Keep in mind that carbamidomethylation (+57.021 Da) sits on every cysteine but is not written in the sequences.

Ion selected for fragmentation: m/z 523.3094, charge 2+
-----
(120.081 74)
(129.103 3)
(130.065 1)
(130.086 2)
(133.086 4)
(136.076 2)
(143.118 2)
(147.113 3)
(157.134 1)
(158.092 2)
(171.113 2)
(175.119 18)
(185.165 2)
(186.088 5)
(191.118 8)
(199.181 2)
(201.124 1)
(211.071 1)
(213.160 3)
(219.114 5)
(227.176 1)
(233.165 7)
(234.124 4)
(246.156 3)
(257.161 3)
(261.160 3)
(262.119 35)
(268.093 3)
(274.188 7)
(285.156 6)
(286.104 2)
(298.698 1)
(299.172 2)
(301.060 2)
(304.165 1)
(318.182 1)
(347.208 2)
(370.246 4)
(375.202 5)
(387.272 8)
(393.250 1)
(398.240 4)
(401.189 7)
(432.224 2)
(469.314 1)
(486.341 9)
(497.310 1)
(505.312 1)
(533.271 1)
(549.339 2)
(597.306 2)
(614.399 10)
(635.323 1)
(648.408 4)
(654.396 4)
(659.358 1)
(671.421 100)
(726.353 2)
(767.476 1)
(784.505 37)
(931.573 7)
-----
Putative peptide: (+43.01)-AFLGQVLVR (very high)
Modifications: carbamylation on the N-terminus; Chemical formula: C48H80N14O12; Calculated mass: 1044.6080 Da; Error: -3.6 ppm; Explained intensity: 84%; From protein: DNA-3-methyladenine glycosylase (MPG, P29372); Residues: 101-109; Species: Homo sapiens
Assigned peaks: 175.12 is y1, 274.19 is y2, 387.27 is y3, 486.34 is y4, 614.40 is y5, 671.42 is y6, 784.51 is y7, 931.57 is y8, 262.12 is b2, 375.20 is b3, 432.22 is b4, 659.36 is b6, 158.09 is y1-NH3, 257.16 is y2-NH3, 370.25 is y3-NH3, 469.31 is y4-NH3, 654.40 is y6-NH3, 767.48 is y7-NH3, 234.12 is a2, 347.21 is a3, 143.12 is internal LG-CO, 171.11 is internal LG, 185.17 is internal VL-CO, 186.09 is internal GQ, 213.16 is internal VL, 233.17 is internal FL-CO, 261.16 is internal FL, 285.16 is internal GQV, 299.17 is internal LGQ, 318.18 is internal FLG, 398.24 is internal LGQV, 120.08 is F immonium

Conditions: Sampled organism(s): Homo sapiens. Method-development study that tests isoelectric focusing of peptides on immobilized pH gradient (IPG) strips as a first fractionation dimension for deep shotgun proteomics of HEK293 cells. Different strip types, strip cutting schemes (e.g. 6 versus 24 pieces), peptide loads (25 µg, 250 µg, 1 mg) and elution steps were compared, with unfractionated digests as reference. Conditions of this sample: run type: fraction series; strain: HEK293; material: cells; dose: 250 µg peptide; fraction: 05. The protease here was trypsin. Acquired with HCD fragmentation.